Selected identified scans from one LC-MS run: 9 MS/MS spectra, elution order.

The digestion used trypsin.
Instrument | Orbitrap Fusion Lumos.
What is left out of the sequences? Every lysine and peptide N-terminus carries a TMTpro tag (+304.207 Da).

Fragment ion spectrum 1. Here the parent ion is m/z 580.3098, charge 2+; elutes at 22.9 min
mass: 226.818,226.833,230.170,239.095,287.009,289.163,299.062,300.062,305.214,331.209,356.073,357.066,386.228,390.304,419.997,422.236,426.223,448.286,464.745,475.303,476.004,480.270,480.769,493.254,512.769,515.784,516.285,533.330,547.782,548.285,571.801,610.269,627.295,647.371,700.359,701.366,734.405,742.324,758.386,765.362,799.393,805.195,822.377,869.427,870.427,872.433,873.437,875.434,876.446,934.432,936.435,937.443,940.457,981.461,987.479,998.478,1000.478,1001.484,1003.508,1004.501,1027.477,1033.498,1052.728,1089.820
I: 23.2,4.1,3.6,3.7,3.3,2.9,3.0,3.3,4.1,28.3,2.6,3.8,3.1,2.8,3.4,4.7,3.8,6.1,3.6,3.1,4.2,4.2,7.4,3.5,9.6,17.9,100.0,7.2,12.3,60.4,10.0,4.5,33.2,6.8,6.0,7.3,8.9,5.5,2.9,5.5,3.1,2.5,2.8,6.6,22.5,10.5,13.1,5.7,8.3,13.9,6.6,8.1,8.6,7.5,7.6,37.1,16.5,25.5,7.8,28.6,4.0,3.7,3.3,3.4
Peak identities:
m/z 289.16: y3
m/z 426.22: y4
m/z 627.30: y6
m/z 742.32: y7
m/z 533.33: b2
m/z 647.37: b3
m/z 734.41: b4
m/z 464.75: b6(2+)
m/z 493.25: b7(2+)
m/z 610.27: y6-NH3
m/z 390.30: a1
m/z 571.80: precursor-NH3(2+)
m/z 305.21: tag ion
Likeliest peptide: IDNSHGGR, 90%
PTMs: only the fixed ones | Chemical formula: C41[13C]7H79N15[15N]2O16 | Precursor error: -1.4 ppm | Residues the ladder does not order: none

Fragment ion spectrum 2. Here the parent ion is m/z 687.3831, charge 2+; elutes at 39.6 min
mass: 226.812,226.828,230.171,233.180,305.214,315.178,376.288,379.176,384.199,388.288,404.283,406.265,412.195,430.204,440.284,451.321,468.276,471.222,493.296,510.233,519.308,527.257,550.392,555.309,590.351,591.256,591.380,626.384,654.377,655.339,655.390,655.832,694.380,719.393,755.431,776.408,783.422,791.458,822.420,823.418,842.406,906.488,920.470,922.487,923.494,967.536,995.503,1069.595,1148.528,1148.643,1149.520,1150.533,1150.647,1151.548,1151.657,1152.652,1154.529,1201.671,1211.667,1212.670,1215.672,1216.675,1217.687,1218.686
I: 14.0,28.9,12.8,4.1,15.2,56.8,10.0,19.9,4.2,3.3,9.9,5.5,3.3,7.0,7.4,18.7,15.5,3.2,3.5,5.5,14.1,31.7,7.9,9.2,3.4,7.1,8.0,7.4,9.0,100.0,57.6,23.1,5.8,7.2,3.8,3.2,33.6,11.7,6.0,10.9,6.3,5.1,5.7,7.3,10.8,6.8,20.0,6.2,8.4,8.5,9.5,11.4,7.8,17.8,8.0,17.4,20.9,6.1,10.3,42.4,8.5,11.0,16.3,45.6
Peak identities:
m/z 451.32: y1
m/z 655.39: y3
m/z 404.28: b1
m/z 519.31: b2
m/z 590.35: b3
m/z 719.39: b4
m/z 776.41: b5
m/z 591.38: y3-CH4SO
m/z 384.20: y4-NH3(2+)
m/z 791.46: y5-CH4SO
m/z 906.49: y6-CH4SO
m/z 376.29: a1
m/z 305.21: tag ion
Likeliest peptide: VDAEGM[Oxidation]K, 90%
PTMs: oxidation on M6 | Chemical formula: C46[13C]14H102N10[15N]4O19S | Precursor error: -0.1 ppm | Residues the ladder does not order: none

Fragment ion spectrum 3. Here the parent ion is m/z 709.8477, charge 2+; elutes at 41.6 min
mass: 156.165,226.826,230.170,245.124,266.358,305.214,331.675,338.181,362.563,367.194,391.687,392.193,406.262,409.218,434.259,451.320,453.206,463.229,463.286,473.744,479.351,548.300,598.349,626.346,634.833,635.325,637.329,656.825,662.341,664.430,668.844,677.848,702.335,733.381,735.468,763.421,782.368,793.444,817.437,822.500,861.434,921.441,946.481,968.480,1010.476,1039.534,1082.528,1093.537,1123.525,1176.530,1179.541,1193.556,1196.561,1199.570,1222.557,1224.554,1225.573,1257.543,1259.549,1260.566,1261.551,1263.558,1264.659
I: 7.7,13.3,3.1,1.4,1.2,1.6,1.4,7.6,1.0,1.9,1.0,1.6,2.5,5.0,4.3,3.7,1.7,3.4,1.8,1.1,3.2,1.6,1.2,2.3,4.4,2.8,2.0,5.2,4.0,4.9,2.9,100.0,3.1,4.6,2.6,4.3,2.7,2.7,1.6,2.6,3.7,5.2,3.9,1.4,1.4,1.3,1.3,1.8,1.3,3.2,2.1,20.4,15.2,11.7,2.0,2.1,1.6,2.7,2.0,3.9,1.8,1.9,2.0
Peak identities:
m/z 409.22: y3
m/z 637.33: y5
m/z 434.26: b1
m/z 635.33: b4
m/z 782.37: b5
m/z 1010.48: b7
m/z 245.12: y2-NH3
m/z 392.19: y3-NH3
m/z 921.44: y9-CH4SO
m/z 817.44: b6-CH4SO
m/z 946.48: b7-CH4SO
m/z 406.26: a1
m/z 463.29: a2
m/z 677.85: precursor-CH4SO(2+)
m/z 305.21: tag ion
Likeliest peptide: EGSGM[Oxidation]VEFSR, 90%
PTMs: oxidation on M5 | Chemical formula: C53[13C]7H96N14[15N]2O21S | Precursor error: -1.7 ppm | Residues the ladder does not order: G2-G4, V6-E7, F8-R10

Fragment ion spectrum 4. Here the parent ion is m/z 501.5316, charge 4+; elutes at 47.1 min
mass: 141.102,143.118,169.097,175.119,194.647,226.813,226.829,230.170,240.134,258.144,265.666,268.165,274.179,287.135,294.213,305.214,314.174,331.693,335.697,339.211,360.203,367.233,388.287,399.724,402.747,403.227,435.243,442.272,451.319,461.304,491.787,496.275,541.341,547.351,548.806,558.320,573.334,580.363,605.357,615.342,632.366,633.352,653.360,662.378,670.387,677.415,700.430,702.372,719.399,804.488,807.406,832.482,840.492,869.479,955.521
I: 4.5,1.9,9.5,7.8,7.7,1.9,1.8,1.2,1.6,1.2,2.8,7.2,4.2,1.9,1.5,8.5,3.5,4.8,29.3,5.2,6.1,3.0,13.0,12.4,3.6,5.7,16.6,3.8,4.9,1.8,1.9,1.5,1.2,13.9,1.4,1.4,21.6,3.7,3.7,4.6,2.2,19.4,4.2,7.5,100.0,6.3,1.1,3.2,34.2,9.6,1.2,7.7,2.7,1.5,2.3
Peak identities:
m/z 451.32: y1
m/z 580.36: y2
m/z 677.42: y3
m/z 339.21: y3(2+)
m/z 442.27: b1
m/z 541.34: b2
m/z 670.39: b3
m/z 335.70: b3(2+)
m/z 399.72: b4(2+)
m/z 869.48: b5
m/z 435.24: b5(2+)
m/z 491.79: b6(2+)
m/z 548.81: b7(2+)
m/z 305.21: tag ion
Likeliest peptide: HVEQALNETPEK, 99%
PTMs: only the fixed ones | Chemical formula: C75[13C]14H145N19[15N]4O28 | Precursor error: -0.4 ppm | Residues the ladder does not order: E8-T9

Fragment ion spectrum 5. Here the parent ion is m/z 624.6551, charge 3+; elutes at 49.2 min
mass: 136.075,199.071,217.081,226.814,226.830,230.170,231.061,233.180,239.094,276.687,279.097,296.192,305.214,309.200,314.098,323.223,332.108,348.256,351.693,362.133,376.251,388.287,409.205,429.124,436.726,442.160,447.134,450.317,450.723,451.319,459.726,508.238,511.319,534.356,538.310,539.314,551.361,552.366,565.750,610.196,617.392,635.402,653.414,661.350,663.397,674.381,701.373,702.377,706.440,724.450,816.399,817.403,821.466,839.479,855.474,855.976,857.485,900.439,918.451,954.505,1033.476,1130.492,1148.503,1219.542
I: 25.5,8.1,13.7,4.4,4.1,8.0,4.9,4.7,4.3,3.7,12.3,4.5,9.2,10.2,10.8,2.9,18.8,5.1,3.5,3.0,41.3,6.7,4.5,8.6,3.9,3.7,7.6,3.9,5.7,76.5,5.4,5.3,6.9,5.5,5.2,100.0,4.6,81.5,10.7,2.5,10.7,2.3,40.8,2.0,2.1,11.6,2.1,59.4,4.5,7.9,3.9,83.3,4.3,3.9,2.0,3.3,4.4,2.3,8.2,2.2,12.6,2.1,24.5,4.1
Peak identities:
m/z 451.32: y1
m/z 552.37: y2
m/z 276.69: y2(2+)
m/z 653.41: y3
m/z 724.45: y4
m/z 839.48: y5
m/z 954.51: y6
m/z 376.25: b1
m/z 539.31: b2
m/z 702.38: b3
m/z 817.40: b4
m/z 918.45: b5
m/z 1033.48: b6
m/z 1148.50: b7
m/z 1219.54: b8
m/z 534.36: y2-H2O
m/z 635.40: y3-H2O
m/z 706.44: y4-H2O
m/z 821.47: y5-H2O
m/z 900.44: b5-H2O
m/z 1130.49: b7-H2O
m/z 348.26: a1
m/z 511.32: a2
m/z 674.38: a3
m/z 199.07: DT-H2O internal
m/z 217.08: DT internal
m/z 231.06: DD internal
m/z 279.10: YD internal
m/z 314.10: DTD-H2O internal
m/z 332.11: DTD internal
m/z 442.16: YYD internal
m/z 447.13: DTDD internal
m/z 136.08: Y immonium
m/z 305.21: tag ion
Likeliest peptide: AYYDTDDATTK, 99%
PTMs: only the fixed ones | Chemical formula: C70[13C]14H128N14[15N]4O29 | Precursor error: -0.6 ppm | Residues the ladder does not order: none

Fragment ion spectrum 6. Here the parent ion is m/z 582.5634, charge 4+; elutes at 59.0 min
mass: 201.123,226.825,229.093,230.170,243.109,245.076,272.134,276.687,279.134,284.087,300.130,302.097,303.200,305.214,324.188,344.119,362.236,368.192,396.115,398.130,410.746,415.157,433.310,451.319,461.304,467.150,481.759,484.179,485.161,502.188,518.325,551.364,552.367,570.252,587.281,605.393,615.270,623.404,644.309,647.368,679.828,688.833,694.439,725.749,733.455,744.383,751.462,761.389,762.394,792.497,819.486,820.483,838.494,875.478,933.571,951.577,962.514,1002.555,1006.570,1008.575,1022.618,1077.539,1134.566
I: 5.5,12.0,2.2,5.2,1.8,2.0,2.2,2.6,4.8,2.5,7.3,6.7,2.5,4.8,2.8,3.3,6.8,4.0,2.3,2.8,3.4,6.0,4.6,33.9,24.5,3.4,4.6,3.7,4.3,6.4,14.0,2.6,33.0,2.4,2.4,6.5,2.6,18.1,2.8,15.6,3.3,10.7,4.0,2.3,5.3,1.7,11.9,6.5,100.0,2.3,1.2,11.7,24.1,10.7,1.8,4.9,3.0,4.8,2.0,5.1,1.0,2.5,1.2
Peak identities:
m/z 451.32: y1
m/z 552.37: y2
m/z 276.69: y2(2+)
m/z 623.40: y3
m/z 694.44: y4
m/z 751.46: y5
m/z 838.49: y6
m/z 951.58: y7
m/z 1022.62: y8
m/z 362.24: b1
m/z 461.30: b2
m/z 518.33: b3
m/z 647.37: b4
m/z 762.39: b5
m/z 875.48: b6
m/z 962.51: b7
m/z 1077.54: b8
m/z 1134.57: b9
m/z 605.39: y3-H2O
m/z 303.20: y3-H2O(2+)
m/z 733.46: y5-H2O
m/z 820.48: y6-H2O
m/z 410.75: y6-H2O(2+)
m/z 933.57: y7-H2O
m/z 744.38: b5-H2O
m/z 433.31: a2
m/z 201.12: IS internal
m/z 229.09: GGN internal
m/z 243.11: GNA internal
m/z 245.08: ED internal
m/z 284.09: GED-H2O internal
m/z 300.13: GGNA internal
m/z 302.10: GED internal
m/z 344.12: DGGN internal
m/z 305.21: tag ion
Likeliest peptide: GVGEDISDGGNAISGAATK, 99%
PTMs: only the fixed ones | Chemical formula: C85[13C]14H165N23[15N]4O36 | Precursor error: -0.7 ppm | Residues the ladder does not order: G10-N11

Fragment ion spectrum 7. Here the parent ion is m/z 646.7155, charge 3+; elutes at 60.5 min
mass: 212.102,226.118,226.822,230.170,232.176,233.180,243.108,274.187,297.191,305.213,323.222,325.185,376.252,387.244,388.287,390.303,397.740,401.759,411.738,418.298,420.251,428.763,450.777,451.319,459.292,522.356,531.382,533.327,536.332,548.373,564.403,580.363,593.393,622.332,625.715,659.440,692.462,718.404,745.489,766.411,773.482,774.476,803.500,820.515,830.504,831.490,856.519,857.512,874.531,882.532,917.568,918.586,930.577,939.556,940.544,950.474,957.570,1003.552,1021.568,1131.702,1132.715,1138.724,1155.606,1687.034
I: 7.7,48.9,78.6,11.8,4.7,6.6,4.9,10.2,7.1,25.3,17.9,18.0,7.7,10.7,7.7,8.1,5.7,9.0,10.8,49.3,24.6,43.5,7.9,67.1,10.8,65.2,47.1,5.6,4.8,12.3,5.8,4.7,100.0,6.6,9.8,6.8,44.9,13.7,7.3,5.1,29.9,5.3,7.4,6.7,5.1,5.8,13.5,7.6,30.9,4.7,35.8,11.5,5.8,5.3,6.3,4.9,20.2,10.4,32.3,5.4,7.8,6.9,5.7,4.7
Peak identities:
m/z 451.32: y1
m/z 522.36: y2
m/z 593.39: y3
m/z 692.46: y4
m/z 820.52: y5
m/z 917.57: y6
m/z 459.29: y6(2+)
m/z 418.30: b1
m/z 531.38: b2
m/z 773.48: b4
m/z 874.53: b5
m/z 1021.57: b6
m/z 803.50: y5-NH3
m/z 450.78: y6-NH3(2+)
m/z 856.52: b5-H2O
m/z 857.51: b5-NH3
m/z 957.57: b6-CH4SO
m/z 1003.55: b6-H2O
m/z 390.30: a1
m/z 745.49: a4
m/z 226.12: PQ internal
m/z 243.11: NQ internal
m/z 325.19: PQV internal
m/z 305.21: tag ion
Likeliest peptide: ILNQTM[Oxidation]PQVAAK, 99%
PTMs: oxidation on M6 | Chemical formula: C73[13C]14H150N18[15N]4O24S | Precursor error: -1.0 ppm | Residues the ladder does not order: N3-Q4

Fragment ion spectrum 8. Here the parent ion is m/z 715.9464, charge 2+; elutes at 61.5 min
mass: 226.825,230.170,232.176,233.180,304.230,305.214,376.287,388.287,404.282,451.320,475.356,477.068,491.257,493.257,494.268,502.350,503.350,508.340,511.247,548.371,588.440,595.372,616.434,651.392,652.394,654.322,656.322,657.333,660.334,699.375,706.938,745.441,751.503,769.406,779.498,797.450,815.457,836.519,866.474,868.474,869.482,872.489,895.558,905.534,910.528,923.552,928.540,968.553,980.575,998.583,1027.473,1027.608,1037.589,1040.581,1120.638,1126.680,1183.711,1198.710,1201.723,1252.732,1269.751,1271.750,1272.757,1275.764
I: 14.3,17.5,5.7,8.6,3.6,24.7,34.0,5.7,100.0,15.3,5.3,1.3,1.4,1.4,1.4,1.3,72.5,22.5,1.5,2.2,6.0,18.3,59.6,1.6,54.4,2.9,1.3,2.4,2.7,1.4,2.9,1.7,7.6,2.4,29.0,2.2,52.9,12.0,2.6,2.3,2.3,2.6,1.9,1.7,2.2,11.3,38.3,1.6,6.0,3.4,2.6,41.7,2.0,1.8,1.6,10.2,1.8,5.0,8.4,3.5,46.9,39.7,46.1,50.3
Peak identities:
m/z 451.32: y1
m/z 508.34: y2
m/z 595.37: y3
m/z 652.39: y4
m/z 815.46: y5
m/z 928.54: y6
m/z 1027.61: y7
m/z 404.28: b1
m/z 503.35: b2
m/z 616.43: b3
m/z 779.50: b4
m/z 836.52: b5
m/z 923.55: b6
m/z 980.58: b7
m/z 797.45: y5-H2O
m/z 910.53: y6-H2O
m/z 905.53: b6-H2O
m/z 376.29: a1
m/z 475.36: a2
m/z 588.44: a3
m/z 751.50: a4
m/z 895.56: a6
m/z 706.94: precursor-H2O(2+)
m/z 305.21: tag ion
Likeliest peptide: VVLYGSGK, 99%
PTMs: only the fixed ones | Chemical formula: C54[13C]14H113N11[15N]4O17 | Precursor error: -0.5 ppm | Residues the ladder does not order: none

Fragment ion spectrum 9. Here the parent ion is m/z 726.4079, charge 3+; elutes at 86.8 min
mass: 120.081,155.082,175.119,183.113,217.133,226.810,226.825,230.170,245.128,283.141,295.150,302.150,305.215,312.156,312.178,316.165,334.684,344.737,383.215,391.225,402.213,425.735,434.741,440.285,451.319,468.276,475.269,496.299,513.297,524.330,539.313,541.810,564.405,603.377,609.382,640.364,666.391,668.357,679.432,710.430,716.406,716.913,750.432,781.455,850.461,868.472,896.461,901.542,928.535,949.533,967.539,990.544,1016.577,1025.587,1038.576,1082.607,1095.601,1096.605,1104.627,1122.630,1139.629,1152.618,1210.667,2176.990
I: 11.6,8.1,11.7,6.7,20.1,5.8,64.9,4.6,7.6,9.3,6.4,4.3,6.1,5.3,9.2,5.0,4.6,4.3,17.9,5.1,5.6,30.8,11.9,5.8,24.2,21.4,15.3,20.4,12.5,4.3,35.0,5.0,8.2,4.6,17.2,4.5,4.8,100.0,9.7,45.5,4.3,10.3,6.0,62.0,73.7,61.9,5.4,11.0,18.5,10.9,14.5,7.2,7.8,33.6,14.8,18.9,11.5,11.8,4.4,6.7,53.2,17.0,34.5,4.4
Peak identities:
m/z 175.12: y1
m/z 312.18: y2
m/z 383.22: y3
m/z 496.30: y4
m/z 609.38: y5
m/z 710.43: y6
m/z 928.54: y8
m/z 1025.59: y9
m/z 513.30: y9(2+)
m/z 1082.61: y10
m/z 541.81: y10(2+)
m/z 1139.63: y11
m/z 1210.67: y12
m/z 468.28: b1
m/z 539.31: b2
m/z 668.36: b3
m/z 868.47: b5
m/z 967.54: b6
m/z 1038.58: b7
m/z 1095.60: b8
m/z 1152.62: b9
m/z 295.15: y2-NH3
m/z 850.46: b5-H2O
m/z 949.53: b6-H2O
m/z 440.29: a1
m/z 640.36: a3
m/z 155.08: GP internal
m/z 217.13: PF-CO internal
m/z 245.13: PF internal
m/z 283.14: AGGP internal
m/z 302.15: GPF internal
m/z 316.17: PFA internal
m/z 120.08: F immonium
m/z 305.22: tag ion
m/z 1096.61: b8 13C
Likeliest peptide: YAELSVAGGPFATLLAHR, 99%
PTMs: only the fixed ones | Chemical formula: C94[13C]7H158N24[15N]2O27 | Precursor error: +2.5 ppm | Residues the ladder does not order: L4-S5, F11-A12